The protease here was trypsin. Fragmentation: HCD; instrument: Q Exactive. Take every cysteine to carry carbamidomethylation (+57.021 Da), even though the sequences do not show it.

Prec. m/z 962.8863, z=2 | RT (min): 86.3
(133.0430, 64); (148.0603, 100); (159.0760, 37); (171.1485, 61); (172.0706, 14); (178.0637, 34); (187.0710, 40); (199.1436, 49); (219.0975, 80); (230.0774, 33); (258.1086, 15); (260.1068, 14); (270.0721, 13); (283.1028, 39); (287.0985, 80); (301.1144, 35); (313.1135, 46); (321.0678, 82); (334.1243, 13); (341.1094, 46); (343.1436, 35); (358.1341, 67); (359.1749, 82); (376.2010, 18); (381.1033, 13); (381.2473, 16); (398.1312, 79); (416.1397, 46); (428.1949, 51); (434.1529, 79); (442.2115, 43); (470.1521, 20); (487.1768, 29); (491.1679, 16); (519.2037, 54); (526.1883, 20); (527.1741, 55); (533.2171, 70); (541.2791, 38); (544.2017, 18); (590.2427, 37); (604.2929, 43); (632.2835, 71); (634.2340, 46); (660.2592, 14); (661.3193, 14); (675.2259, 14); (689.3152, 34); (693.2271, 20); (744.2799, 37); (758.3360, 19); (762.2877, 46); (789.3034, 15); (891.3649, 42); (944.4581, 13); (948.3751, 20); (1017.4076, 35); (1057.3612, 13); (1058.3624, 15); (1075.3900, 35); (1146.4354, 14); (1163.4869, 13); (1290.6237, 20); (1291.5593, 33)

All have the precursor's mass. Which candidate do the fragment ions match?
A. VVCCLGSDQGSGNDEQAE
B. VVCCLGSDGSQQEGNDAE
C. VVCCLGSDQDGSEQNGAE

B, i.e. VVCCLGSDGSQQEGNDAE. Series b and y, matched ions: 10 for A, 14 for B and 8 for C.

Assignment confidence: firm
What each peak is: 133.0430 immonium C(cam), 148.0603 y1, 171.1485 a2, 199.1436 b2, 219.0975 y2, 283.1028 int. EGN-H2O, 287.0985 int. GND, 301.1144 int. EGN, 334.1243 y3, 358.1341 int. GNDA, 359.1749 b3, 416.1397 int. EGND, 434.1529 int. CCL, 487.1768 y5-H2O, 519.2037 b4, 533.2171 int. VCCL, 604.2929 a5, 632.2835 b5, 634.2340 y6, 661.3193 a6, 689.3152 b6, 744.2799 y7-H2O, 758.3360 b7-H2O, 762.2877 y7, 891.3649 b8, 948.3751 b9, 1017.4076 b10-H2O, 1146.4354 b11-NH3, 1163.4869 b11, 1291.5593 b12